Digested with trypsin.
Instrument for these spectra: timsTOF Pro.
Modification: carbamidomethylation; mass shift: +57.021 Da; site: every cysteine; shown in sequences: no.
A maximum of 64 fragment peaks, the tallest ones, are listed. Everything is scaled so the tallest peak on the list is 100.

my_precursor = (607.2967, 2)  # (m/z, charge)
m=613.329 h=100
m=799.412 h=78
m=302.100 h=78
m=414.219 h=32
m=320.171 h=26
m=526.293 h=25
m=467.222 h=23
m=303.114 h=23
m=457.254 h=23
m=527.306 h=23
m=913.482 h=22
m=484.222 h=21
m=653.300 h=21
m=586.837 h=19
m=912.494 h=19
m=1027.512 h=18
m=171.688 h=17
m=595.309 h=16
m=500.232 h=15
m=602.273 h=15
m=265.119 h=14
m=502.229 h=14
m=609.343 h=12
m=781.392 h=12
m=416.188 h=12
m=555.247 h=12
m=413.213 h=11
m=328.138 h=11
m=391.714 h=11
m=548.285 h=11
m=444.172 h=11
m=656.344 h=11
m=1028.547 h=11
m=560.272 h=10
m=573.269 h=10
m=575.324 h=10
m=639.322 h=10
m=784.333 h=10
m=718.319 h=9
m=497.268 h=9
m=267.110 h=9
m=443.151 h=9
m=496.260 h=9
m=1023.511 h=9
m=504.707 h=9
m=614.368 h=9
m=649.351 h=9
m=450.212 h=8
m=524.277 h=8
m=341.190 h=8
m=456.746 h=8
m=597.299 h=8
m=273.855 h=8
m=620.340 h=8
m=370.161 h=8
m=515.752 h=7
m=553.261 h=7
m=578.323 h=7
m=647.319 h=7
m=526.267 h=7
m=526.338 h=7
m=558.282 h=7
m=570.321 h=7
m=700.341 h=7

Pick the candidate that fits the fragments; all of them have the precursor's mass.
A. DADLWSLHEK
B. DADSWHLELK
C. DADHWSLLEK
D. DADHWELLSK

A

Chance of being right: 0.99
Assignments: 413.213 -> y3, 526.293 -> y4, 613.329 -> y5, 799.412 -> y6, 912.494 -> y7, 456.746 -> y7++, 1027.512 -> y8, 302.100 -> b3, 595.309 -> y5-H2O, 781.392 -> y6-H2O, 467.222 -> internal SLHE, 502.229 -> internal DLWS